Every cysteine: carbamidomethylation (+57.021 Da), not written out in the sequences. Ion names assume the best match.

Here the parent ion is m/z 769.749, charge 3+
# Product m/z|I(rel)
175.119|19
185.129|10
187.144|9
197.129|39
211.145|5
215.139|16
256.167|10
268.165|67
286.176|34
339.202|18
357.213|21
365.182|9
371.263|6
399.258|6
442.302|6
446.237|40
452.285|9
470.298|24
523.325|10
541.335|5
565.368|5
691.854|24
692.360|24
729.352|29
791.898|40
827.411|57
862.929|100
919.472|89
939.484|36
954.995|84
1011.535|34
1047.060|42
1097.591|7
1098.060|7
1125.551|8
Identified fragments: 175.119 = y1 +R, 446.237 = y4 +AAE, 729.352 = y7 +PAD, 365.182 = y7²⁺, 939.484 = y9 +PL, 1125.551 = y11 +GE, 691.854 = y13²⁺ +TR, 791.898 = y15²⁺ +AE, 827.411 = y16²⁺ +A, 862.929 = y17²⁺ +A, 919.472 = y18²⁺ +L, 954.995 = y19²⁺ +A, 1011.535 = y20²⁺ +L, 1047.060 = y21²⁺ +A, 1097.591 = y22²⁺ +T, 215.139 = b2 +LT, 286.176 = b3 +A, 399.258 = b4 +L, 470.298 = b5 +A, 197.129 = b2-H2O, 268.165 = b3-H2O, 452.285 = b5-H2O, 565.368 = b6-H2O, 187.144 = a2, 371.263 = a4, 442.302 = a5, 185.129 = int(AL), 211.145 = int(PL), 256.167 = int(ALA), 357.213 = int(TALA), 692.360 = y13²⁺ M+1
Hits:
  LTALALAAAETRGEPLPADAAER (confidence 0.99)
Modified residues: none
Bonds covered: 14 of 22
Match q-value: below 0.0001
From protein: Glutamate--tRNA ligase (gltX, Q9A721)
Residues: 322-344
Organism: Caulobacter vibrioides
Order taken from the database: A9-E10, T11-R12, G13-E14, P15-L16, P17-D19, A20-E22

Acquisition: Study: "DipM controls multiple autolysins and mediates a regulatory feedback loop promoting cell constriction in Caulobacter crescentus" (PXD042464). The origin of the sample is Caulobacter vibrioides. The sample: strain: NA1000 derivative; material: cells; extract: anti-FLAG co-immunoprecipitation after formaldehyde crosslinking. Cleaved with trypsin. The mass spectrometer used was Q Exactive Plus, with HCD as the fragmentation method.